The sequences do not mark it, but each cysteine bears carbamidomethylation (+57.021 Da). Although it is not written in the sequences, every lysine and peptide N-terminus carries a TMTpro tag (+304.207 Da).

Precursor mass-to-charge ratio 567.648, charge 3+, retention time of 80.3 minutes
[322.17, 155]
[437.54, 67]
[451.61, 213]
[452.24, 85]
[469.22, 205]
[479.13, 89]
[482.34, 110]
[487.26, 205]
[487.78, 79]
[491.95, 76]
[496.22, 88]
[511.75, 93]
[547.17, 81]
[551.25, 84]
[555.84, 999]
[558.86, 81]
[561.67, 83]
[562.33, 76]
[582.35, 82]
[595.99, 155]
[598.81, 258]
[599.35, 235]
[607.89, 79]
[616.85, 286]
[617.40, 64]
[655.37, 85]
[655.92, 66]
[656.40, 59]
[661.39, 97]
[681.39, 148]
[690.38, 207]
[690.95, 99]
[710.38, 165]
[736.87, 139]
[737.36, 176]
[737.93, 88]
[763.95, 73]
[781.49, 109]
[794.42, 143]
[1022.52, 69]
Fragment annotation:
322.17,y(2)
469.22,y(3)
582.35,y(4)
710.38,y(5)
781.49,y(6)
562.33,b(2)
661.39,b(3)
496.22,b(7)++
616.85,b(9)++
763.95,b(11)++
1022.52,y(9)-H2O
511.75,y(9)-H2O++
487.26,b(7)-H2O++
551.25,b(8)-H2O++
607.89,b(9)-H2O++
681.39,b(10)-H2O++
690.38,b(10)++ or a(4)
Peptide: EQVGTTAQLFFR (99%)
Elemental formula: C71[13C]7H122N18[15N]2O22 | Theoretical neutral mass: 1699.9218 Da | Backbone bonds with an ion: 8 of 11 | Source protein: Protein translocase subunit SecD (secD, A0A291Q484) | Taxon: Streptomyces formicae | Precursor neutral mass: 1699.922 Da | Order taken from the database: E1-Q2, G4-T6

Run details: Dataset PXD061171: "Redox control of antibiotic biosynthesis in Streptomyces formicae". Material from Streptomyces formicae was analysed. The sample: material: whole-cell biomass; medium: SFM agar; time: 5 days growth. Proteins were cut into peptides with trypsin. Run on Orbitrap Eclipse, fragmented with CID. Fragment masses are of low resolution, good to about 0.5 m/z.